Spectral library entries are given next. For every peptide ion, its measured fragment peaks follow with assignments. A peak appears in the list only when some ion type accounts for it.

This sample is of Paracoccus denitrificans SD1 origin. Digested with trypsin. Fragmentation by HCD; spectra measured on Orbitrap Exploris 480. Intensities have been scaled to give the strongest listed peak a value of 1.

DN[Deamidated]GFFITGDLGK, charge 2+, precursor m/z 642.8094
120.0810 1.000 [imm(F)]
129.1024 0.343 [y(1)-H2O+]
147.1131 0.110 [y(1)+]
173.0560 0.046 [internal N[Deamidated]G]
186.1235 0.098 [y(2)-H2O+]
197.1293 0.087 [internal IT-H2O]
201.1235 0.107 [internal DL-CO]
204.1343 0.271 [y(2)+]
213.0517 0.034 [b(2)-H2O+]
215.1395 0.042 [internal IT]
229.1182 0.047 [internal DL]
231.0615 0.116 [b(2)+]
233.1638 0.034 [internal FI-CO]
260.0888 0.030 [a(3)+]
261.1595 0.031 [internal FI]
267.1496 0.105 [internal FF-CO]
270.0726 0.100 [b(3)-H2O+]
288.0832 0.248 [b(3)+]
295.1457 0.088 [internal FF]
317.2186 0.336 [y(3)+]
320.1248 0.094 [internal N[Deamidated]GF]
352.1638 0.033 [internal GFF]
387.1880 0.125 [internal ITGD]
407.1555 0.416 [a(4)+]
417.1407 0.112 [b(4)-H2O+]
432.2480 0.067 [y(4)+]
435.1514 0.114 [b(4)+]
489.2670 0.299 [y(5)+]
554.2261 0.082 [a(5)+]
564.2125 0.033 [b(5)-H2O+]
582.2174 0.040 [b(5)+]
590.3148 0.837 [y(6)+]
685.3931 0.029 [y(7)-H2O+]
703.3964 0.597 [y(7)+]
850.4667 0.805 [y(8)+]
997.5374 0.190 [y(9)+]
Confidence: high

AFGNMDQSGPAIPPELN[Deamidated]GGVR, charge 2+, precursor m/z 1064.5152
175.1189 0.037 [y(1)+]
343.1612 0.014 [internal LN[Deamidated]GG]
388.2300 0.212 [y(4)+]
390.1763 0.010 [b(4)+]
503.2566 0.082 [y(5)+]
521.2180 0.014 [b(5)+]
616.3440 0.040 [y(6)+]
636.2428 0.012 [b(6)+]
747.2731 0.014 [b(7)-NH3+]
764.3059 0.013 [b(7)+]
842.4366 0.041 [y(8)+]
851.3364 0.013 [b(8)+]
921.4810 0.057 [y(9)-H2O+]
939.4891 1.000 [y(9)+]
1052.5677 0.051 [y(10)+]
1058.4434 0.010 [b(11)-H2O+]
1076.4480 0.031 [b(11)+]
1171.5302 0.014 [b(12)-H2O+]
1172.5093 0.040 [b(12)-NH3+]
1189.5189 0.052 [b(12)+]
1220.6703 0.083 [y(12)+]
1277.6820 0.063 [y(13)+]
1364.7129 0.071 [y(14)+]
1492.7771 0.025 [y(15)+]
1607.8018 0.026 [y(16)+]
Confidence: fairly high

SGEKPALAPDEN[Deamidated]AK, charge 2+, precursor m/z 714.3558
129.1024 1.000 [y(1)-H2O+]
147.1131 0.042 [y(1)+]
218.1498 0.072 [y(2)+]
457.1581 0.057 [internal PDEN[Deamidated]]
577.7997 0.047 [y(11)++]
674.2978 0.266 [y(6)+]
683.3754 0.051 [b(7)+]
745.3370 0.141 [y(7)+]
754.4093 0.060 [b(8)+]
858.4184 0.049 [y(8)+]
1026.5087 0.696 [y(10)+]
Confidence: fairly high